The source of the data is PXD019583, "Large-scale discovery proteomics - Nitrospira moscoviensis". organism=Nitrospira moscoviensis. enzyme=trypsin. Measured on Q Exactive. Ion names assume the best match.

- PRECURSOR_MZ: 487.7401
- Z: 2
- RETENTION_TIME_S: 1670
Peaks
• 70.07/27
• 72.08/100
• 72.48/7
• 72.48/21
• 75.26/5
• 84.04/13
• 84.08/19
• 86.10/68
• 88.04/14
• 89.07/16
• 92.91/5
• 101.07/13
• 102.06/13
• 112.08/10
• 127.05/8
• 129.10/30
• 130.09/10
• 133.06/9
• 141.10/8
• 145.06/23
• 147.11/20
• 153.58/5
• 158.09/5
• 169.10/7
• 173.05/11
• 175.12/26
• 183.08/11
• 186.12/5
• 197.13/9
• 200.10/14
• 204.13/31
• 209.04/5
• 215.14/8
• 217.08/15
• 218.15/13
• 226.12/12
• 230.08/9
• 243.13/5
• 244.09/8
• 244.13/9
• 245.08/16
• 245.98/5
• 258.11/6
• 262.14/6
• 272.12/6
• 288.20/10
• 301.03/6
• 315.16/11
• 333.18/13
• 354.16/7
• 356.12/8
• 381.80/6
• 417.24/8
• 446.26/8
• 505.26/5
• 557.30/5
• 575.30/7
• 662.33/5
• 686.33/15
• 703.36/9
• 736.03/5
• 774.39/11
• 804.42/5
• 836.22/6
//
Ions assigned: y1 at 147.11; y2 at 204.13; y3 at 333.18; y4 at 446.26; y5 at 575.30; y6 at 703.36; b2 at 173.05; b3 at 272.12; y1-H2O at 129.10; y1-NH3 at 130.09; y2-H2O at 186.12; y3-H2O at 315.16; y5-H2O at 557.30; y6-NH3 at 686.33; a1 at 88.04; a2 at 145.06; a3 at 244.13; internal EL-CO at 215.14; internal EL at 243.13; internal QE at 258.11; immonium V at 72.08; immonium E-H2O at 84.04; immonium K-NH3 at 84.08; immonium L/I at 86.10; immonium Q at 101.07; immonium E at 102.06
Possible sequences:
1) DGVQELEGK (confidence 0.99)
PTMs: none; Calculated monoisotopic mass: 973.4716 Da; Matched intensity: 56%; Cleavages seen: 7 of 8; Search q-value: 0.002; Protein match: Cell division protein FtsX (NITMOv2_3560, A0A0K2GH69); Residues: 70-78; Taxon: Nitrospira moscoviensis; Residues the ladder does not order: D1-G2